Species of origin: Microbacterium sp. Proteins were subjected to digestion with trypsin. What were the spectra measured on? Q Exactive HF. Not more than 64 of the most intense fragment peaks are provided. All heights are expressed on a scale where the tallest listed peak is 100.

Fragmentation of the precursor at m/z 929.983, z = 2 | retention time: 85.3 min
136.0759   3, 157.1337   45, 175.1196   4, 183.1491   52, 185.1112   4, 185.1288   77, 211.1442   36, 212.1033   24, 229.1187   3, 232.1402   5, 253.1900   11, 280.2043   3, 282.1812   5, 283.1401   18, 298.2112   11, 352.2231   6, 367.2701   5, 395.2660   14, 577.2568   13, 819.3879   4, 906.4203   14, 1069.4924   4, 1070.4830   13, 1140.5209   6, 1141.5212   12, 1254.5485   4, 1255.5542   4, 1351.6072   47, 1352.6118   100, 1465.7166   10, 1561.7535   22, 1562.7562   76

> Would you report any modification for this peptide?
No modification to report.

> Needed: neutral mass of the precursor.
It comes to 1857.951 Da, via (m/z − 1.00728) × 2.

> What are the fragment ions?
175.1196 [y(1)]; 232.1402 [y(2)]; 577.2568 [y(5)]; 819.3879 [y(7)]; 906.4203 [y(8)]; 1069.4924 [y(9)]; 1140.5209 [y(10)]; 1254.5485 [y(11)]; 1351.6072 [y(12)]; 1561.7535 [y(14)]; 185.1288 [b(2)]; 298.2112 [b(3)]; 395.2660 [b(4)]; 280.2043 [b(3)-H2O]; 157.1337 [a(2)]; 367.2701 [a(4)]; 183.1491 [internal-LP-CO]; 211.1442 [internal-LP]; 212.1033 [internal-PN]; 283.1401 [internal-PNA]; 136.0759 [Imm-Y]; 1255.5542 [y(11) iso1]

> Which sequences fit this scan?
AILPLPNAYSELSEEGR (99%)

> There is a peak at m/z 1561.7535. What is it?
It is y(14) at m/z 1561.7535: the last 14 residues (PLPNAYSELSEEGR), charge 1+.